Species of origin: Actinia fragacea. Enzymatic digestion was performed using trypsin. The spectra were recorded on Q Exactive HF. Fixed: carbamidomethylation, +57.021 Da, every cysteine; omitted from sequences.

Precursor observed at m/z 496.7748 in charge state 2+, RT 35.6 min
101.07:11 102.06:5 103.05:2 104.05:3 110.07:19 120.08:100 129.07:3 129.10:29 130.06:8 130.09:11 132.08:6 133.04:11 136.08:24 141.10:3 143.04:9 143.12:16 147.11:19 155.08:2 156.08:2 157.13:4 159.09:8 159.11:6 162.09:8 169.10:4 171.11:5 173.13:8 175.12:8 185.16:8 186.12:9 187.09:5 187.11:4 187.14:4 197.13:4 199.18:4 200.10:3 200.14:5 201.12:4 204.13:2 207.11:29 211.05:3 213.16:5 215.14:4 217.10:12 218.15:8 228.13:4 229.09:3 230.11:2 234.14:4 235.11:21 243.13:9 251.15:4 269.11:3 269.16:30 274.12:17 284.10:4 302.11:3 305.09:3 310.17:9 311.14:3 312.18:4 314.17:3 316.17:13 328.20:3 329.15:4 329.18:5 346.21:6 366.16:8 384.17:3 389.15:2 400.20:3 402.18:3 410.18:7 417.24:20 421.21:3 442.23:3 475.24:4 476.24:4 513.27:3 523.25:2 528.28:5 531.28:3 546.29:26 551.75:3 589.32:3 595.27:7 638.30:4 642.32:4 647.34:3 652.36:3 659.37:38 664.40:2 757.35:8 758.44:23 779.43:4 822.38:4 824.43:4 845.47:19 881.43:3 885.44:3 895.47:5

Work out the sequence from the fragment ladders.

Precursor (2+) at m/z 496.7748: neutral mass 991.535 Da.

The y series is read from the C-terminus and starts from water plus a proton (19.018):
y1 147.11: +128.09 = K
y2 218.15: +71.04 = A
y3 346.21: +128.06 = Q
y4 417.24: +71.03 = A
y5 546.29: +129.05 = E
y6 659.37: +113.08 = L/I
y7 758.44: +99.07 = V
y8 845.47: +87.03 = S
Remaining mass between the last y ion and MH+: 147.07 = F

Stepping through the b ions from the N-terminus, beginning from a proton (1.007):
b2 235.11: +234.10 = a gap that may be A + Y, or F + S, or H + P (this step gives no order)
b ion 647.34: +412.23 = a gap, not read here
(MH+ - H2O) less the final b ion: 327.19 = a gap, not read here

The matched peptide is FSVLEAQAK, calculated mass 991.534 Da. The steps do not tell L from I, so the letters chosen there are not shown by the ladders.

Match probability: 0.99
What each peak is: {"147.11": "y1 +K", "218.15": "y2 +A", "346.21": "y3 +Q", "417.24": "y4 +A", "546.29": "y5 +E", "659.37": "y6 +L", "758.44": "y7 +V", "845.47": "y8 +S", "235.11": "b2 +FS", "647.34": "b6", "129.10": "y1-H2O", "130.09": "y1-NH3", "200.14": "y2-H2O", "201.12": "y2-NH3", "328.20": "y3-H2O", "329.18": "y3-NH3", "528.28": "y5-H2O", "217.10": "b2-H2O", "316.17": "b3-H2O", "207.11": "a2", "159.11": "internal SV-CO", "169.10": "internal SV-H2O", "185.16": "internal VL-CO", "187.11": "internal SV", "200.10": "internal AQ", "213.16": "internal VL", "215.14": "internal LE-CO", "243.13": "internal LE", "311.14": "internal EAQ-H2O", "314.17": "internal LEA", "329.15": "internal EAQ", "442.23": "internal LEAQ", "101.07": "Q immonium", "102.06": "E immonium", "120.08": "F immonium"}